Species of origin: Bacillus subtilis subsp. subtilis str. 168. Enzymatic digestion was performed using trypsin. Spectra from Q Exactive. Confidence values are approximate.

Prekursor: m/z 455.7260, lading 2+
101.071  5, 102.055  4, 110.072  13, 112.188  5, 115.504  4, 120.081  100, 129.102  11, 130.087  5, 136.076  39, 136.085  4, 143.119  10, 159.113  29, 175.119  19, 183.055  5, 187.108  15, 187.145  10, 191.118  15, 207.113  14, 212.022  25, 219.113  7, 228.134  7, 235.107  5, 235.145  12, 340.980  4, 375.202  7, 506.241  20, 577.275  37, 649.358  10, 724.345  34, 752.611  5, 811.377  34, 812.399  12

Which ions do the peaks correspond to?
y1 +R = 175.119; y3 +AE = 375.202; y4 +M = 506.241; y5 +A = 577.275; y6 +F = 724.345; y7 +S = 811.377; b2 +VS = 187.108; a2 = 159.113; int. FA-CO = 191.118; int. SF-CO = 207.113; int. FA = 219.113; int. SF = 235.107; imm. E = 102.055; imm. F = 120.081

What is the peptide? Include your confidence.
1) VSFAMAER [99%]

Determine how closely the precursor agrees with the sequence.
-0.4 ppm, based on a calculated m/z of 455.7262.

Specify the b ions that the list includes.
b2.

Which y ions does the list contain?
y1, y3, y4, y5, y6 and y7.